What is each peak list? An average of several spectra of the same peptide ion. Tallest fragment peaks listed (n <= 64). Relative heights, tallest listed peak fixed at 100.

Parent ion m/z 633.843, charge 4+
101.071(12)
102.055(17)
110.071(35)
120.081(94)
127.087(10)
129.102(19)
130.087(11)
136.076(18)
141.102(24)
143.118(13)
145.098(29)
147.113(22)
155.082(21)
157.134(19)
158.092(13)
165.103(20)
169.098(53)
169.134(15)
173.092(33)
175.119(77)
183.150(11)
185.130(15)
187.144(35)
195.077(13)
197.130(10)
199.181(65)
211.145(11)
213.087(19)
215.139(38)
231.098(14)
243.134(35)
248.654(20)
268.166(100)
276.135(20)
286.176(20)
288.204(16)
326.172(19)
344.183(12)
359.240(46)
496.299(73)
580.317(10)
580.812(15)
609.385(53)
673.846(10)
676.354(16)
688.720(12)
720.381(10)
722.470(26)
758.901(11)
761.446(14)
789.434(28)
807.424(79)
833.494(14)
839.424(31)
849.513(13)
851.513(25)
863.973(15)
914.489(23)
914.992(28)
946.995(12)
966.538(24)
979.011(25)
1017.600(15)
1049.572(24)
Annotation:
175.119: y1 +R
288.204: y2 +L
359.240: y3 +A
496.299: y4 +H
248.654: y4²⁺
609.385: y5 +L
722.470: y6 +I
851.513: y7 +E
966.538: y8 +D
173.092: b2 +AT
286.176: b3 +L
158.092: y1-NH3
833.494: y7-H2O
1049.572: y9-CH4SO
155.082: b2-H2O
268.166: b3-H2O
145.098: a2
141.102: int. PA-CO
157.134: int. AL-CO
169.098: int. PA
183.150: int. LP-CO
185.130: int. AL
187.144: int. TL-CO
197.130: int. TL-H2O
211.145: int. LP
215.139: int. TL
243.134: int. EI
276.135: int. FQ
101.071: immonium Q
102.055: immonium E
110.071: immonium H
120.081: immonium F
First choice: ATLLIETLPAVFQM(+15.99)DEILHALR + a sodium ion in place of a proton (+21.982 Da) (site open) [90%]
Protein match: Malate synthase A (aceB, P08997)

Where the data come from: The biological material was derived from Escherichia coli. Fragmentation by HCD.